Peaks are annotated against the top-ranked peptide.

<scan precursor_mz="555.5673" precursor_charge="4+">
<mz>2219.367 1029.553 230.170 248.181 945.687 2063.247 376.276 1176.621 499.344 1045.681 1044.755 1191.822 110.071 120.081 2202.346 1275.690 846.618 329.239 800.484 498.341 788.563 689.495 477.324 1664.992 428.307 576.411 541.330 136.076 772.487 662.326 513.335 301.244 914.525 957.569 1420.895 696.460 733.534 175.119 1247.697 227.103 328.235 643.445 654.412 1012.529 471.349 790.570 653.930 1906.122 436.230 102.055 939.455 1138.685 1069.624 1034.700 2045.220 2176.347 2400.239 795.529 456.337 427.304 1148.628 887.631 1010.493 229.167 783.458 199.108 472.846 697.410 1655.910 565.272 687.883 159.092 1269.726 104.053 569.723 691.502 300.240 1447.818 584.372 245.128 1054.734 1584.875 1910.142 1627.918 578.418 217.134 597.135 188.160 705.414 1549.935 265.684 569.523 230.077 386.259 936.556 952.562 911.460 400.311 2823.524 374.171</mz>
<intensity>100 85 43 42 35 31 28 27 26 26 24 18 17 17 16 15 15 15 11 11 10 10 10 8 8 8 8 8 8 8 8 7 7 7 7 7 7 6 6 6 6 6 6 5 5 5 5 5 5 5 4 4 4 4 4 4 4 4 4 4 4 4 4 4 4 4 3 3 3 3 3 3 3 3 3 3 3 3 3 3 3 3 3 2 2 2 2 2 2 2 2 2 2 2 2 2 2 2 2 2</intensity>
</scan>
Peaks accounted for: 376.276 -> y1 | 477.324 -> y2 | 697.410 -> y4 | 245.128 -> b2 | 374.171 -> b3 | 1069.624 -> b8 | 217.134 -> a2 | 102.055 -> immonium E | 120.081 -> immonium F | 136.076 -> immonium Y | 230.170 -> tag ion
Best candidate: FPEPGAIK(tmt)VPEQGYTK(tmt)
Posterior probability: 70%

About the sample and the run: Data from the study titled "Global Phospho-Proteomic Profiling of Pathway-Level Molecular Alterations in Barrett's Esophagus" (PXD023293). The sample under study is from Homo sapiens. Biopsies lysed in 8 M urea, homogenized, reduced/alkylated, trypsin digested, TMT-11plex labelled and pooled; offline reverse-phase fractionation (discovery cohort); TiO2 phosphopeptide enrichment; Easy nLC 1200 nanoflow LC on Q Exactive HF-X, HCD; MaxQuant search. Sample details: material: esophageal biopsy; multiplexed: Barrett's esophagus, paired adjacent normal and non-Barrett's control biopsies. Protein cleavage by trypsin. Spectrometer: Q Exactive HF-X. Peaks come from MaxQuant's processed lists, in which most multiply charged fragments are given as 1+.